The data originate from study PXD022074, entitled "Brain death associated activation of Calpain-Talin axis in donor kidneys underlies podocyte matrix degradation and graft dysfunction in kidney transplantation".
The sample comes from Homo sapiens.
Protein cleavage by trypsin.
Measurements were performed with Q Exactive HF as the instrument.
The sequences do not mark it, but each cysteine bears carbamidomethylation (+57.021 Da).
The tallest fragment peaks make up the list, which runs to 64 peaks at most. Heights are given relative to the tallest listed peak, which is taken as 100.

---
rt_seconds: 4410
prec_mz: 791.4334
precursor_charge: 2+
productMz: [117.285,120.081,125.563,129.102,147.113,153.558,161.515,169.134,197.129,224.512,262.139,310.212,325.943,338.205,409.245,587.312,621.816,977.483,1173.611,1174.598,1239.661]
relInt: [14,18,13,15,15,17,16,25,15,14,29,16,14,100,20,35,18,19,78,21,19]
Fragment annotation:
m/z 147.113: y1
m/z 262.139: y2
m/z 977.483: y8
m/z 1173.611: y10
m/z 587.312: y10++
m/z 338.205: b3
m/z 409.245: b4
m/z 129.102: y1-H2O
m/z 197.129: a2
m/z 310.212: a3
Sequence: [-17.0265]-QILAPVVKEIMDDK (confidence 0.90)
Modifications: cyclisation to pyroglutamate on the N-terminus
Theoretical neutral mass: 1580.8484 Da
Explained intensity: 65%
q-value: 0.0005
Source protein: Ras GTPase-activating-like protein IQGAP1 (IQGAP1, P46940)
Position in protein: 1070-1083
Taxon: Homo sapiens